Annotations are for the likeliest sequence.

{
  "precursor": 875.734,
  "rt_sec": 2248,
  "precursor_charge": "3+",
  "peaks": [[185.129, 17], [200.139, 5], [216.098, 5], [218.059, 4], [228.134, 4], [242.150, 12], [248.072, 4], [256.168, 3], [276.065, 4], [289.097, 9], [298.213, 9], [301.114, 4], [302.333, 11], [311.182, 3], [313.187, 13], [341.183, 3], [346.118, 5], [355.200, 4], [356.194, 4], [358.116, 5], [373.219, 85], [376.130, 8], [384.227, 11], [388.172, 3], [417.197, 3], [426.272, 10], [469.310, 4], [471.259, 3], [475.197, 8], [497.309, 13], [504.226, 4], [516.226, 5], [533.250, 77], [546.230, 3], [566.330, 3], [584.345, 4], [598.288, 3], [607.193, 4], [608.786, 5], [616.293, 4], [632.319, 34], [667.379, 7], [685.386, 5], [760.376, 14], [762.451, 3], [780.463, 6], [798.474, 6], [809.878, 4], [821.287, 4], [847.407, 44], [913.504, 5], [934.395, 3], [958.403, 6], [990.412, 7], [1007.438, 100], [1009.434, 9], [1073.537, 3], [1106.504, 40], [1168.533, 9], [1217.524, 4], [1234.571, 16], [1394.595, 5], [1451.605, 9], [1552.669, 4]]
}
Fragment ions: 373.219 -> y3 +PTR, 533.250 -> y4 +C(+57.02), 632.319 -> y5 +V, 760.376 -> y6 +Q, 847.407 -> y7 +S, 1007.438 -> y8 +C(+57.02), 504.226 -> y8^2, 1106.504 -> y9 +V, 1234.571 -> y10 +Q, 1394.595 -> y11 +C(+57.02), 1451.605 -> y12 +G, 1552.669 -> y13 +T, 185.129 -> b2 +LA, 298.213 -> b3 +I, 426.272 -> b4 +Q, 497.309 -> b5 +A, 584.345 -> b6 +S, 685.386 -> b7 +T, 798.474 -> b8 +L, 913.504 -> b9 +D, 1073.537 -> b10 +C(+57.02), 356.194 -> y3-NH3, 516.226 -> y4-NH3, 990.412 -> y8-NH3, 1217.524 -> y10-NH3, 608.786 -> y10-H2O^2, 566.330 -> b6-H2O, 667.379 -> b7-H2O, 780.463 -> b8-H2O, 469.310 -> a5, 200.139 -> int(QV-CO), 216.098 -> int(SQ), 218.059 -> int(GC(+57.02)), 228.134 -> int(QV), 242.150 -> int(IQ), 248.072 -> int(C(+57.02)S), 276.065 -> int(DC(+57.02)), 289.097 -> int(C(+57.02)Q), 313.187 -> int(AIQ), 346.118 -> int(GC(+57.02)Q), 358.116 -> int(C(+57.02)SQ-H2O), 376.130 -> int(C(+57.02)SQ), 384.227 -> int(AIQA), 417.197 -> int(STLD), 475.197 -> int(QVC(+57.02)S)
ID: LAIQASTLDC(+57.02)TGC(+57.02)QVC(+57.02)SQVC(+57.02)PTR (99%)
Mods: carbamidomethylation on C10, carbamidomethylation on C13, carbamidomethylation on C16 and carbamidomethylation on C20 | Calculated mass: 2624.1815 Da | Share of listed intensity explained: 88% | Bonds covered: 19 of 22 | Neutral mass: 2624.180 Da | Residues the ladder does not order: L1-A2, P21-R23

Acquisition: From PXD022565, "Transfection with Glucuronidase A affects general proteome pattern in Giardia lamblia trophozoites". The sample under study is from Giardia duodenalis assemblage B. The sample: strain: WBC6; material: trophozoites; genotype: wild type (untransfected); medium: modified TYI-S-33. Proteolysis: trypsin. Instrument: Q Exactive HF, HCD.